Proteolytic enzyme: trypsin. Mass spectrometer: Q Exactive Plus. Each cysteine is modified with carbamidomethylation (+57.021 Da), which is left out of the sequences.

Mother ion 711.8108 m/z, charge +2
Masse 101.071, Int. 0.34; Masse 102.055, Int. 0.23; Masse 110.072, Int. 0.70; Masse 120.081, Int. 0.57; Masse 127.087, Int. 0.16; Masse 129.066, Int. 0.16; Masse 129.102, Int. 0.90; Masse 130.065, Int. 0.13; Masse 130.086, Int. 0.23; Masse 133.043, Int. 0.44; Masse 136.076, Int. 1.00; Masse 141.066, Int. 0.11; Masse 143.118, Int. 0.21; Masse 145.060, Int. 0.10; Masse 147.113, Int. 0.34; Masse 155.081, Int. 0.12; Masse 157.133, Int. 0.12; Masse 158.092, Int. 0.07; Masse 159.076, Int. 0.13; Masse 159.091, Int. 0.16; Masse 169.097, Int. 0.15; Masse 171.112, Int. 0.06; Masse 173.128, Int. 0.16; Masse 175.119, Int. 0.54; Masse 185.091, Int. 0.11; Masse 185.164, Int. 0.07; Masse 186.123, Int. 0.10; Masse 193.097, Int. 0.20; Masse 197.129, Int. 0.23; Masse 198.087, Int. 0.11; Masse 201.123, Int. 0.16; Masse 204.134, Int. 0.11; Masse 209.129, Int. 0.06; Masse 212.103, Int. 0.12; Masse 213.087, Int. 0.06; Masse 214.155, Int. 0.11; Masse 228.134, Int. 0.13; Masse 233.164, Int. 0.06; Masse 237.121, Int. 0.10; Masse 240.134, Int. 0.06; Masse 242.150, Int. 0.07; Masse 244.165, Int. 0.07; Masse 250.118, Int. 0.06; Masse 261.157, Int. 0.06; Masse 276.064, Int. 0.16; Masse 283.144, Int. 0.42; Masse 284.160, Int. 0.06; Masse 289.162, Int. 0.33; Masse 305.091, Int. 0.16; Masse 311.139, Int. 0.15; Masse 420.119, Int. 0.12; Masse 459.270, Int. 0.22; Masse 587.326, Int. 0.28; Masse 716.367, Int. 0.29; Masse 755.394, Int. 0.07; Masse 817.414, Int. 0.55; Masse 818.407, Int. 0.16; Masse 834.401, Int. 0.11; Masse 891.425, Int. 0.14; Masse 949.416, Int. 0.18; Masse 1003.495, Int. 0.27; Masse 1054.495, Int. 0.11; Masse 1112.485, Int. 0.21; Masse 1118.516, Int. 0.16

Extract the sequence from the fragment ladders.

Neutral precursor mass: 1421.607 Da, from m/z 711.8108 at charge 2+.

y series, reading in from the C-terminus, initial value water plus a proton (19.018):
y1 175.119: +156.101 = R
y? 289.162: +114.043 = perhaps N, or G + G
y? 459.270: +170.108 = a gap consistent with A + V, or G + L/I
y? 587.326: +128.056 = Q
y? 716.367: +129.041 = E
y? 817.414: +101.047 = T
y? 1003.495: +186.081 = W
y? 1118.516: +115.021 = D
Final y -> MH+: 304.10 = a gap, not read here

b-ion series, N-terminus onward, starting at 1.007 (a proton):
b2 145.060: +144.053 = a gap consistent with G + S
b3 305.091: +160.031 = C(+57.02)
b4 420.119: +115.028 = D

Partial sequence: <144.053>CDWTEQ<170.108><114.043>R.

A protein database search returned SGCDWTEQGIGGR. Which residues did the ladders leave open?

SG weighs 144.053, for the gap of 144.053.
GI weighs 170.106, for the gap of 170.108.
GG weighs 114.043, for the gap of 114.043.
The peptide's calculated mass is 1421.599 Da.

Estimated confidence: 0.99
Annotated peaks:
* 101.071 = imm Q
* 102.055 = imm E
* 133.043 = imm C(cam)
* 145.060 = b2
* 158.092 = y1-NH3
* 159.091 = imm W
* 175.119 = y1
* 228.134 = GIG internal
* 289.162 = y3
* 305.091 = b3
* 420.119 = b4
* 459.270 = y5
* 587.326 = y6
* 716.367 = y7
* 817.414 = y8
* 1003.495 = y9
* 1118.516 = y10